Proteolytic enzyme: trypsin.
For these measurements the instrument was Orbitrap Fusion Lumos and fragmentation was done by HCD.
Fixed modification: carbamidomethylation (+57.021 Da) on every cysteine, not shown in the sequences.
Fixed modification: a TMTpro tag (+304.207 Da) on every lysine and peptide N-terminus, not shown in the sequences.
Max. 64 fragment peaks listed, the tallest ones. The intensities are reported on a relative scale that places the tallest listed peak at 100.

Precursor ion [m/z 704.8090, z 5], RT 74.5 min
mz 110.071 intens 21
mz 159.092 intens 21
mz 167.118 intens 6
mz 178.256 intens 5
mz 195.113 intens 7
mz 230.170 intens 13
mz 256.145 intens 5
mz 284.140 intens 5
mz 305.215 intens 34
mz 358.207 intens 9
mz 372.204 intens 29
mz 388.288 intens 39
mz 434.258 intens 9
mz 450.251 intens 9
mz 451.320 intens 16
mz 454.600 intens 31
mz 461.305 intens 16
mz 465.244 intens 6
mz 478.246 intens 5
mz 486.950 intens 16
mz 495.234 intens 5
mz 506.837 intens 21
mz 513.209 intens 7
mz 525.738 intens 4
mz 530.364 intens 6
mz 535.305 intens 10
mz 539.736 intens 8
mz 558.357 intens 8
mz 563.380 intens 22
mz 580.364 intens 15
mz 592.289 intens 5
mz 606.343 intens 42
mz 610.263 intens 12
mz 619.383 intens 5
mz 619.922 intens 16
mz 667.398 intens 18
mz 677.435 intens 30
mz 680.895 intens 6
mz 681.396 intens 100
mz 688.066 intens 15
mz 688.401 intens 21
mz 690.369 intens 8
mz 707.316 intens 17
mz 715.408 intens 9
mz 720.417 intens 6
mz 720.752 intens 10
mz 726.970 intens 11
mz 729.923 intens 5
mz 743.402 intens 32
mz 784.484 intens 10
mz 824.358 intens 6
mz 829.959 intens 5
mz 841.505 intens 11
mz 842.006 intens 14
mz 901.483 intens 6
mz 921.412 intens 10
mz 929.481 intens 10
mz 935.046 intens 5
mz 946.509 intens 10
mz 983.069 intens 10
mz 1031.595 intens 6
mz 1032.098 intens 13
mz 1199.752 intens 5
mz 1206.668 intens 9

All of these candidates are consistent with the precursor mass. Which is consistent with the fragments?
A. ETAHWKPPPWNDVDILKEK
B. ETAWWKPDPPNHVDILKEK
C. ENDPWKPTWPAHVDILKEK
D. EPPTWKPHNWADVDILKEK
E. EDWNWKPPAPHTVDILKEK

A. b and y ions that find a matching peak: 24 for A, 10 for B, 8 for C, 9 for D and 8 for E.

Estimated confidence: 0.99
Identified fragments:
- 110.071: imm H
- 159.092: imm W
- 167.118: int(PP-CO)
- 195.113: int(PP)
- 256.145: int(PW-CO)
- 284.140: int(PW)
- 305.215: tag ion
- 372.204: b4++
- 434.258: b1
- 451.320: y1
- 454.600: b6+++
- 465.244: b5++
- 478.246: int(PPPW)
- 486.950: b7+++
- 495.234: int(PPWN)
- 506.837: y3++
- 513.209: int(PWND)
- 530.364: int(KP)
- 535.305: b2
- 563.380: y4++
- 580.364: y2
- 592.289: int(PPPWN)
- 606.343: b3
- 610.263: int(PPWND)
- 619.922: y5++
- 677.435: y6++
- 681.396: b6++
- 688.066: y12+++
- 688.401: y12+++ 13C
- 707.316: int(PPPWND)
- 715.408: a4
- 720.417: y13+++
- 720.752: y13+++ 13C
- 726.970: y7++
- 729.923: b7++
- 743.402: b4
- 784.484: y8++
- 841.505: y9++
- 842.006: y9++ 13C
- 901.483: a5
- 929.481: b5
- 983.069: y11++
- 1031.595: y12++
- 1032.098: y12++ 13C